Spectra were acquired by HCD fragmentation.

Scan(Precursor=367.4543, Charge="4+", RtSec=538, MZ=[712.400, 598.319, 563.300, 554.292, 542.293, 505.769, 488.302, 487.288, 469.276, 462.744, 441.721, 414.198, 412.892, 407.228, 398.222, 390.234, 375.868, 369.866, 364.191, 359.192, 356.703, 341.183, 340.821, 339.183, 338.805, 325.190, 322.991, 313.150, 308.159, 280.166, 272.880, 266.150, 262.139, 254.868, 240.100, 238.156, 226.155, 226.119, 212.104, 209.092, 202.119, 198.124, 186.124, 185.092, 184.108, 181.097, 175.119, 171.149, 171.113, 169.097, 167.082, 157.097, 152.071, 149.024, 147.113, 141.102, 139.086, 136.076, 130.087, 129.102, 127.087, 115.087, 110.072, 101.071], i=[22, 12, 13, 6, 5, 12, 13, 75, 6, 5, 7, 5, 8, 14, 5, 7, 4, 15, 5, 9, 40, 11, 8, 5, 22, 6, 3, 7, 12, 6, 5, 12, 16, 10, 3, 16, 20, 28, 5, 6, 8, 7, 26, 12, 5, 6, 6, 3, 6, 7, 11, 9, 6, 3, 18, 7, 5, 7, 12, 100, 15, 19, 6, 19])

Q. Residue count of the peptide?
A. Peptide length = 13 residues.

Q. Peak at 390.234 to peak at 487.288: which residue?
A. The distance between the peaks is 97.054, which fits the residue mass of proline (P), 97.053.

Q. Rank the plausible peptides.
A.
1. NVKPSQTPQPKDK (confidence 99%)

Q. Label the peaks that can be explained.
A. imm(Q) at 101.071, y1-H2O at 129.102, y1-NH3 at 130.087, y1 at 147.113, a2 at 186.124, y2 at 262.139, int(PSQ) at 313.150, b3-NH3 at 325.190, int(PKD) at 341.183, y6++ at 356.703, y10+++ at 375.868, y3 at 390.234, y7-H2O++ at 398.222, y7++ at 407.228, int(PSQT) at 414.198, y8-NH3++ at 462.744, y4-H2O at 469.276, y4 at 487.288, y9-H2O++ at 505.769, y10-H2O++ at 554.292, y10++ at 563.300, y5-NH3 at 598.319, y6 at 712.400

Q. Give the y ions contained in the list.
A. y1, y2, y3, y4, y6, y7 and y10.

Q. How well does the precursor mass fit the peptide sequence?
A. The deviation from the calculated m/z of 367.4545 is -0.5 ppm.

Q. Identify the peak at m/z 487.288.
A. m/z 487.288 represents y4, namely the last 4 residues (PKDK), charge 1+.